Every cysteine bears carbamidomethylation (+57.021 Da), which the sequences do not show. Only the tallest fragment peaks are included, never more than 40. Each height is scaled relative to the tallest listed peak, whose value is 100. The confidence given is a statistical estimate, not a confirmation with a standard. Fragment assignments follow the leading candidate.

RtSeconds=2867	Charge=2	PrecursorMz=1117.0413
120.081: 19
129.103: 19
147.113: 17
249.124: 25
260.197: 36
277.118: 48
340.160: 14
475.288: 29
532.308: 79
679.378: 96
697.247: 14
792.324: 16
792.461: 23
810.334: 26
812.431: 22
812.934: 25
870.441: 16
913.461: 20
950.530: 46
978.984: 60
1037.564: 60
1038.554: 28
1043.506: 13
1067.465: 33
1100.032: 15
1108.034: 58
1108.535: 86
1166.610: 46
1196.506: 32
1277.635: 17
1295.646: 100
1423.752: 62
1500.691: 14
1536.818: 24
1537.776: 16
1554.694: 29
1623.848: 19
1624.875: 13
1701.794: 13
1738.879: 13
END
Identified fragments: F immonium 120.081, y1-H2O 129.103, y1 147.113, a2 249.124, y2 260.197, b2 277.118, y4 475.288, y5 532.308, y6 679.378, b6 697.247, b7-H2O 792.324, y7 792.461, b7 810.334, y15²⁺ 812.431, y15²⁺+i 812.934, y17²⁺ 913.461, y9 950.530, y18²⁺ 978.984, y10 1037.564, y19²⁺ 1043.506, b9 1067.465, precursor-H2O²⁺ 1108.034, precursor-NH3²⁺ 1108.535, y11 1166.610, b10 1196.506, y12-H2O 1277.635, y12 1295.646, y13 1423.752, y14 1536.818, b14 1554.694, y15 1623.848, y16 1738.879
Assignment: FEMSDSLKEESGTIFGSQIK, probability 0.99
Mods: none
Bonds covered: 17 of 19
Protein match: Bromodomain-containing protein 8 (BRD8, Q9H0E9)
Neutral mass: 2232.068 Da
Order taken from the database: G12-T13, S17-Q18

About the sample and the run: Sample organism: Homo sapiens. The proteins underwent trypsin digestion. Fragmentation method: HCD.